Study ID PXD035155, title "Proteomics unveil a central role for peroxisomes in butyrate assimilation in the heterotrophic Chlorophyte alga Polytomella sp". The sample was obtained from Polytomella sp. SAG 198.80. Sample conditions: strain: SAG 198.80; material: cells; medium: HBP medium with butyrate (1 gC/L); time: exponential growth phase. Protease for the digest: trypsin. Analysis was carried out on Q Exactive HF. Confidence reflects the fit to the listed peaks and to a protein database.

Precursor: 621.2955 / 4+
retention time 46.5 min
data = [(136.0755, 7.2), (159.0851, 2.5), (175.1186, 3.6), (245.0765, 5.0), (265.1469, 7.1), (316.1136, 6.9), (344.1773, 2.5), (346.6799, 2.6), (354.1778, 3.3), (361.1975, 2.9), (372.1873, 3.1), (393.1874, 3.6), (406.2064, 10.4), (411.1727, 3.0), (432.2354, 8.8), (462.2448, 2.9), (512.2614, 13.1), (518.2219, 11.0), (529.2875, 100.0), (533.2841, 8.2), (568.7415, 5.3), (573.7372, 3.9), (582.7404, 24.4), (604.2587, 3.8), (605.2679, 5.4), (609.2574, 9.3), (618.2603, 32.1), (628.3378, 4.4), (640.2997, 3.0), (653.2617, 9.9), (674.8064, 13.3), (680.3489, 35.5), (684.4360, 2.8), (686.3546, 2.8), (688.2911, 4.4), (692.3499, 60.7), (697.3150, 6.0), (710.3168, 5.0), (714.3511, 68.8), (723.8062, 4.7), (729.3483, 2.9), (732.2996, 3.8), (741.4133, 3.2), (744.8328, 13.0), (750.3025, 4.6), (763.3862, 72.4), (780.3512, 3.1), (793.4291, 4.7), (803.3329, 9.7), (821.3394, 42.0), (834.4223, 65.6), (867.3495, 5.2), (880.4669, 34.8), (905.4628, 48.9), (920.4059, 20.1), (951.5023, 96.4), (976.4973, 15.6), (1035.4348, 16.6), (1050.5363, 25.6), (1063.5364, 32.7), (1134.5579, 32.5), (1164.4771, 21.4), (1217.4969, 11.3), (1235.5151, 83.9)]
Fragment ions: 175.1186: y1, 361.1975: y2, 432.2354: y3, 529.2875: y4, 265.1469: y4^2+, 692.3499: y5, 346.6799: y5^2+, 763.3862: y6, 834.4223: y7, 905.4628: y8, 976.4973: y9, 1063.5364: y10, 1134.5579: y11, 393.1874: b4, 605.2679: b6, 821.3394: b8, 411.1727: b8^2+, 920.4059: b9, 1035.4348: b10, 518.2219: b10^2+, 1164.4771: b11, 582.7404: b11^2+, 1235.5151: b12, 618.2603: b12^2+, 674.8064: b13^2+, 710.3168: b14^2+, 512.2614: y4-17, 803.3329: b8-18, 573.7372: b11-18^2+, 1217.4969: b12-18, 609.2574: b12-18^2+, 744.8328: b15-18^2+, 780.3512: b16-18^2+, 245.0765: int. DE, 316.1136: int. DEA, 136.0755: Y immonium
Leading candidate: APHSPDSEVDEAIASAAAAYPAWR - very strong, 99%
Mods: none; Molecular formula: C109H160N30O37; Calculated mass: 2481.1561 Da; Error: -1.3 ppm; Matched intensity: 69%; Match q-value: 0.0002; Measured neutral mass: 2481.153 Da; Order not fixed by the main ion series: A1-S4, P5-D6, S7-E8